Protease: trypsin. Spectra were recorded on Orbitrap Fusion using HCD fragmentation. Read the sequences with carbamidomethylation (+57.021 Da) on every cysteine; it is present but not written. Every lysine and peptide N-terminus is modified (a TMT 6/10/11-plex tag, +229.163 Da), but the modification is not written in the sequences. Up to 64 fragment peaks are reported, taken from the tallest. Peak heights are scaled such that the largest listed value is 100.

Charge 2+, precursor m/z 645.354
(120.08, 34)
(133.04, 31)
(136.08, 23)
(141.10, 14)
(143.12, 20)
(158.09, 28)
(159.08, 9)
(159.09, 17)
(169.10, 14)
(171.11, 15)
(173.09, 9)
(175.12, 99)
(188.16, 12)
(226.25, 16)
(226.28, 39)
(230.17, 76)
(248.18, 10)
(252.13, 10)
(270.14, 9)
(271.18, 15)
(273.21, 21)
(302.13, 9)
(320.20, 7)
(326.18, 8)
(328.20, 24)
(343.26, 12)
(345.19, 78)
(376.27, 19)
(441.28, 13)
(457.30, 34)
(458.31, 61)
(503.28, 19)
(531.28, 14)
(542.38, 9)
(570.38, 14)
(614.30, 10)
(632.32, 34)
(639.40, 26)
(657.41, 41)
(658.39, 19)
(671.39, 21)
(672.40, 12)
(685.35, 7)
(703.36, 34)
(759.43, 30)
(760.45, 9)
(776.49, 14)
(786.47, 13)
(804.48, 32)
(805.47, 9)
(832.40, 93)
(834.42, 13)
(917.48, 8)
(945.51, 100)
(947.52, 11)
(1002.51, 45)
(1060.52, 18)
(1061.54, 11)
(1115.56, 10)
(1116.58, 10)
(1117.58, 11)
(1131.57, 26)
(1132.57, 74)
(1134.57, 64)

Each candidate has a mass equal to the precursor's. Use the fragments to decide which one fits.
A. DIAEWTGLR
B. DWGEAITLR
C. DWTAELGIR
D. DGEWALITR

C: DWTAELGIR. Matching the b and y ions to the spectrum gives 4 for A, 6 for B, 11 for C and 3 for D.

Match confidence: secure
Fragment ions:
143.12	int LG-CO
158.09	y1-NH3
159.09	immonium W
171.11	int LG
173.09	int TA
175.12	y1
230.17	whole tag
271.18	y2-NH3
302.13	int TAE
328.20	y3-NH3
345.19	b1
441.28	y4-NH3
458.31	y4
503.28	a2
531.28	b2
614.30	b3-H2O
632.32	b3
658.39	y6
685.35	b4-H2O
703.36	b4
759.43	y7
832.40	b5
945.51	y8
1002.51	b7